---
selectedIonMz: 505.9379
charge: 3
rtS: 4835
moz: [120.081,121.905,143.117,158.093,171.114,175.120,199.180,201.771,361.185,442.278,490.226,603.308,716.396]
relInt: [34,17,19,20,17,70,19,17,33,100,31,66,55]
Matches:
#1 TGTLADAAVLIEGER | probable, 90%
PTMs: none | Formula: C64H110N18O24 | Calculated monoisotopic mass: 1514.7940 Da | Precursor error: -1.4 ppm | Explained intensity: 63% | Bond coverage: 5 of 14 | Measured neutral mass: 1514.792 Da | Order not shown by the fragments: T1-V9, G13-E14
Assignments:
ion	m/z
AV-CO internal	143.12
y1-NH3+	158.09
AV internal	171.11
y1+	175.12
y3+	361.19
y4+	490.23
y5+	603.31
y6+	716.40

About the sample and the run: Species: Microbacterium sp. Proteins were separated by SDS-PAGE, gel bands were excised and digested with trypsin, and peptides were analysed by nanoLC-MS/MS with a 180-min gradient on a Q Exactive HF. The sample: strain: HG3. The digesting enzyme was trypsin. Mass spectrometer: Q Exactive HF.